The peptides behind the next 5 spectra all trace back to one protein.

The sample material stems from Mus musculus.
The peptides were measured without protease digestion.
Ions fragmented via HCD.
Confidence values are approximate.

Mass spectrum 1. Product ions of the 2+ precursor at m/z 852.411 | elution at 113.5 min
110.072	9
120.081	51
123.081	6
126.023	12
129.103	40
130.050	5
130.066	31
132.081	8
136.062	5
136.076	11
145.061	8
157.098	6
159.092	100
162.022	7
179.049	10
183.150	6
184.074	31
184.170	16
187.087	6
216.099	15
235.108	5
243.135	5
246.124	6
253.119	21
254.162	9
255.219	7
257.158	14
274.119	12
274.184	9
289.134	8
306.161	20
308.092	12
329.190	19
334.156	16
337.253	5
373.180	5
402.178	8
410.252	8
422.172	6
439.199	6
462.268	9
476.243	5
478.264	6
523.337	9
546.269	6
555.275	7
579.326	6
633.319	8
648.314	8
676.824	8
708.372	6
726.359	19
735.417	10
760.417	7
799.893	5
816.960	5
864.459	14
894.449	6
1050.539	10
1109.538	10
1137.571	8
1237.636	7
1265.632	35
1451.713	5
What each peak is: 253.119: y2 +FS | 439.199: y3 +W | 157.098: b2 +GV | 410.252: b4 +PR | 523.337: b5 +L | 735.417: b7 +PD | 864.459: b8 +E | 1050.539: b9 +W | 1137.571: b10 +S | 1265.632: b11 +Q | 633.319: b11^2+ | 1451.713: b12 +W | 726.359: b12^2+ | 799.893: b13^2+ +F | 235.108: y2-H2O | 129.103: a2 | 1237.636: a11 | 216.099: int SQ | 246.124: int WS-CO | 254.162: int PR | 274.119: int WS | 306.161: int WF-CO | 334.156: int WF | 402.178: int WSQ | 579.326: int PRLPD | 708.372: int PRLPDE | 120.081: F immonium | 159.092: W immonium
First choice: GVPRLPDEWSQWFS
Confidence: 99%
Close rivals: n/a

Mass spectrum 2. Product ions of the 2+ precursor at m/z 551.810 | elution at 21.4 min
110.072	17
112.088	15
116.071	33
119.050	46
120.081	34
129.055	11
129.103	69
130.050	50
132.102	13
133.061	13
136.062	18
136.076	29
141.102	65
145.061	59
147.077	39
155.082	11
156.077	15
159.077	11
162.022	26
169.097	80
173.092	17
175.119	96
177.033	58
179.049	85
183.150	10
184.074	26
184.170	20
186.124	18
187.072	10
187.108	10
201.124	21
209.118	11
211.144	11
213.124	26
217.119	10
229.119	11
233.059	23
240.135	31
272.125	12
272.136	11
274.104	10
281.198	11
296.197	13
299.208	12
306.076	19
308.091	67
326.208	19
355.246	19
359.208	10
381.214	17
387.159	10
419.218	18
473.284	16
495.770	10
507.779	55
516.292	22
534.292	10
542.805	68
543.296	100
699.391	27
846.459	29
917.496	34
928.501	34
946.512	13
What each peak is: 175.119: y1 +R | 473.284: y4 +ALN | 516.292: y9^2+ | 169.097: b2 +AP | 240.135: b3 +A | 928.501: b9 | 272.136: y2-NH3 | 699.391: y6-NH3 | 846.459: y7-NH3 | 917.496: y8-NH3 | 507.779: y9-NH3^2+ | 141.102: a2 | 542.805: prec-H2O^2+ | 543.296: prec-NH3^2+ | 112.088: R-NH3 immonium | 120.081: F immonium
First choice: APAFSRALNR
Confidence: 99%
Close rivals: n/a

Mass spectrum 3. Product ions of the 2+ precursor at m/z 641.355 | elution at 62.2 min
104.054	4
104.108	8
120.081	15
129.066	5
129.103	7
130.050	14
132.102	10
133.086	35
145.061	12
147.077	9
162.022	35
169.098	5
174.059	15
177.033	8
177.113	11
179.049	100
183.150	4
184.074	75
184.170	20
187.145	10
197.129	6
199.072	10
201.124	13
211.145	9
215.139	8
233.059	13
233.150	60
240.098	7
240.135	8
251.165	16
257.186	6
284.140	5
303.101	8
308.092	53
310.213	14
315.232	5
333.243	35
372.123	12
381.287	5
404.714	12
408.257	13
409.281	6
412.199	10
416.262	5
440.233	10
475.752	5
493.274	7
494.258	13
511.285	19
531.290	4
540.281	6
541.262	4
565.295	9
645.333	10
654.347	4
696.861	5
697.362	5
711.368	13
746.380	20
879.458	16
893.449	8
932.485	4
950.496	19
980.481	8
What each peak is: 132.102: y1 +L | 233.150: y2 +T | 211.145: b2 +LP | 654.347: b7 | 711.368: b8 +G | 879.458: b10 +PA | 950.496: b11 +A | 215.139: y2-H2O | 932.485: b11-H2O | 183.150: a2
First choice: LPAATAEGPAAVTL
Confidence: 99%
Close rivals: n/a

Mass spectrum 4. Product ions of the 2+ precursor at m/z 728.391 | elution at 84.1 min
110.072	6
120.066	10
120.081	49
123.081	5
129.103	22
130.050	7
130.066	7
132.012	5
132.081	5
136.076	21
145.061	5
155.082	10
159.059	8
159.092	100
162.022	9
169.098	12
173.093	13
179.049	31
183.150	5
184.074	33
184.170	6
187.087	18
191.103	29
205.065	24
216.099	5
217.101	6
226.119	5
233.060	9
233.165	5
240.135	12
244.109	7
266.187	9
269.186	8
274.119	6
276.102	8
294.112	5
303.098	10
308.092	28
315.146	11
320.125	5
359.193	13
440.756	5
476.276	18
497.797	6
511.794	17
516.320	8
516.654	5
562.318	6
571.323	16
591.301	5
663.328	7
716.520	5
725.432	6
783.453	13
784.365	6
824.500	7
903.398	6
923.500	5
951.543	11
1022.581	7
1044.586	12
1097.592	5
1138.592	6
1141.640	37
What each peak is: 120.066: y1 +T | 191.103: y2 +A | 359.193: y4 +PA | 725.432: y7 +RPL | 824.500: y8 +V | 1044.586: y10 +GY | 1141.640: y11 +P | 571.323: y11^2+ | 315.146: b3 +AGW | 1097.592: b10 | 173.093: y2-H2O | 562.318: y11-H2O^2+ | 240.135: int PAA | 136.076: Y immonium | 159.092: W immonium
First choice: AGWPGYVRPLPAAT
Confidence: 99%
Close rivals: n/a

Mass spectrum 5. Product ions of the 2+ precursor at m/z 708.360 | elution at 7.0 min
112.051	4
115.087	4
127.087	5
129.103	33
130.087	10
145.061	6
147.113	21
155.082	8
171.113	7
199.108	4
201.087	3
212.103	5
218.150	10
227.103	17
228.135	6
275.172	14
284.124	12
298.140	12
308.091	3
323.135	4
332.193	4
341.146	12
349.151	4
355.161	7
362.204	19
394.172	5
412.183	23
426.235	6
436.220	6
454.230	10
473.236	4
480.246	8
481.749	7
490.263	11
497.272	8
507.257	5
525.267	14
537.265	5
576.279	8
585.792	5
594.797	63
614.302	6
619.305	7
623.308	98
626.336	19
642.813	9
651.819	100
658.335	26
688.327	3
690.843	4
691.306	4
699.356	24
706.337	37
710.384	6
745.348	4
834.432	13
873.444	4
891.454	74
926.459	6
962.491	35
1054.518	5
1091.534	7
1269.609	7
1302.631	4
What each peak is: 147.113: y1 +K | 218.150: y2 +A | 275.172: y3 +G | 362.204: y4 +S | 490.263: y5 +Q | 619.305: y6 +E | 706.337: y7 +S | 834.432: y8 +K | 891.454: y9 +G | 962.491: y10 +A | 481.749: y10^2+ | 1091.534: y11 +E | 594.797: y12^2+ +P | 623.308: y13^2+ +G | 1302.631: y14 +G | 651.819: y14^2+ | 171.113: b2 +IG | 228.135: b3 +G | 454.230: b5 +PE | 525.267: b6 +A | 710.384: b8 +GK | 926.459: b10 +SE | 1054.518: b11 +Q | 1269.609: b14 +SGA | 129.103: y1-H2O | 130.087: y1-NH3 | 473.236: y5-NH3 | 688.327: y7-H2O | 873.444: y9-H2O | 537.265: y11-H2O^2+ | 585.792: y12-H2O^2+ | 614.302: y13-H2O^2+ | 642.813: y14-H2O^2+ | 436.220: b5-H2O | 507.257: b6-H2O | 426.235: a5 | 497.272: a6 | 699.356: prec-H2O^2+ | 127.087: int GP-CO | 145.061: int SG | 155.082: int GP | 199.108: int PE-CO | 201.087: int EA | 212.103: int GGP | 227.103: int PE | 284.124: int GPE | 298.140: int PEA | 341.146: int GGPE | 355.161: int GPEA
First choice: IGGPEAGKSEQSGAK
Confidence: 99%
Close rivals: n/a

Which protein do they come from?
Heat shock protein beta-1 (Hspb1, P14602).

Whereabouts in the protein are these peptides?
GVPRLPDEWSQWFS (35-48), AGWPGYVRPLPAAT (50-63), LPAATAEGPAAVTL (59-72), APAFSRALNR (74-83), IGGPEAGKSEQSGAK (195-209).

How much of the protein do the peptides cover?
62 of 209 residues; coverage 30%.